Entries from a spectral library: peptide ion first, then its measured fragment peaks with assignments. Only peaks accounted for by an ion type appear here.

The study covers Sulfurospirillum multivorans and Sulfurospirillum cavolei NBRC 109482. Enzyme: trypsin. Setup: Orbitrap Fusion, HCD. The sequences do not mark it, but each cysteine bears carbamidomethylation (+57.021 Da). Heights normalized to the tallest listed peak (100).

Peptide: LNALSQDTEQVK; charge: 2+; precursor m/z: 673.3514
[129.102,5] = y1-H2O
[130.086,4] = y1-NH3
[147.113,8] = y1
[157.134,5] = internal-AL-CO
[158.092,4] = internal-NA-CO
[183.113,10] = internal-LS-H2O
[185.128,3] = internal-AL
[186.087,6] = internal-NA
[200.139,6] = a2
[201.123,2] = internal-LS
[211.108,11] = b2-NH3
[216.098,3] = internal-SQ
[228.134,67] = b2
[246.181,5] = y2
[254.150,8] = internal-ALS-H2O
[271.176,3] = a3
[272.160,3] = internal-ALS
[281.161,4] = b3-H2O
[282.145,5] = b3-NH3
[299.171,74] = b3
[331.125,2] = internal-SQD
[356.229,3] = y3-H2O
[357.213,4] = y3-NH3
[359.156,2] = internal-TEQ
[374.240,7] = y3
[384.260,6] = a4
[386.203,3] = internal-NALS
[395.229,2] = b4-NH3
[412.255,4] = b4
[474.183,3] = internal-QDTE
[485.272,2] = y4-H2O
[499.288,2] = b5
[503.283,5] = y4
[550.783,2] = y10-H2O++
[604.331,13] = y5
[719.358,19] = y6
[829.406,3] = y7-H2O
[830.389,8] = y7-NH3
[847.416,16] = y7
[916.438,4] = y8-H2O
[917.422,4] = y8-NH3
[934.448,100] = y8
[1029.523,2] = y9-H2O
[1047.532,34] = y9
[1100.564,2] = y10-H2O
[1118.569,31] = y10
[1232.613,6] = y11
Confidence in the match: 0.99

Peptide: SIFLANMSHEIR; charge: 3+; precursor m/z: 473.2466
[157.134,3] = internal-LA-CO
[158.093,1] = y1-NH3
[173.129,100] = a2
[175.119,7] = y1
[185.129,3] = internal-LA
[186.088,6] = internal-AN
[201.124,17] = b2
[233.165,34] = internal-IF-CO
[261.160,16] = internal-IF
[277.656,2] = y4++
[288.203,11] = y2
[299.171,3] = internal-LAN
[317.128,1] = internal-ANM
[321.172,2] = y5++
[332.197,3] = internal-FLA
[348.192,3] = b3
[386.693,4] = y6++
[417.246,5] = y3
[435.200,2] = y7-NH3++
[443.714,8] = y7++
[446.241,1] = internal-FLAN
[470.719,3] = y8-NH3++
[479.233,19] = y8++
[527.262,2] = y9-NH3++
[535.775,10] = y9++
[554.306,11] = y4
[600.796,2] = y10-NH3++
[609.310,7] = y10++
[641.338,25] = y5
[772.379,14] = y6
[869.396,2] = y7-NH3
[886.422,18] = y7
[940.433,4] = y8-NH3
[957.459,35] = y8
[1070.543,2] = y9
Confidence in the match: 0.99